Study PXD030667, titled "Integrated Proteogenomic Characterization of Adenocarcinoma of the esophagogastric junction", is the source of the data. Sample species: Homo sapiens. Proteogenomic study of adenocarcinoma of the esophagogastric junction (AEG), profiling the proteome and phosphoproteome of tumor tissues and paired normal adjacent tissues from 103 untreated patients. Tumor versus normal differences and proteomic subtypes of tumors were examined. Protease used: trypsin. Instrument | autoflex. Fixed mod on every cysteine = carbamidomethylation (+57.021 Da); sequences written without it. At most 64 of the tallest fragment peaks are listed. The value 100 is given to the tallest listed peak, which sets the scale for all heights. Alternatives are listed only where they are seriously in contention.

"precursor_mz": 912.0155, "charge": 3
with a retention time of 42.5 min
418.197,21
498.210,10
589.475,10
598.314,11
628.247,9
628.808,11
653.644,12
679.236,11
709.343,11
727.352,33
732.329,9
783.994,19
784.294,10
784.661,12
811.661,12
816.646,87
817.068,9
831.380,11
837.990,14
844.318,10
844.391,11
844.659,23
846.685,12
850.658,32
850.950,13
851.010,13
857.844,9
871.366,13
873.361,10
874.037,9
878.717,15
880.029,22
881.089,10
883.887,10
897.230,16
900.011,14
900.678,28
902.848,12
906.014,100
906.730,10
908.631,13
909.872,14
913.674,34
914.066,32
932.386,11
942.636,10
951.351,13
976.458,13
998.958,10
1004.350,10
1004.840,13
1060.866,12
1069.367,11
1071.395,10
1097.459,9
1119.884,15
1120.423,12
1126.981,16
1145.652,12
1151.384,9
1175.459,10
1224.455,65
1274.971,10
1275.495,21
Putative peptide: GQTPLTEGSEDLDGHS(ph)DPEES(ph)FAR
Probability: 0.30
Alternative assignments: GQTPLTEGS(ph)EDLDGHS(ph)DPEESFAR [0.25]; none of these [0.45]
Measured neutral mass: 2733.025 Da
Interpreted peaks for the first candidate:
- precursor-H2O^3, 906.014
- y21^2, 1224.455
- b7, 727.352
- b18-H3PO4^2, 909.872
- b6, 598.314
- y8-H3PO4, 932.386
- b7-H2O, 709.343
- y22^2, 1274.971
- y21-H3PO4^2, 1175.459
- y17^2, 1004.350
- b16-NH3^2, 844.318
- b11-H2O, 1097.459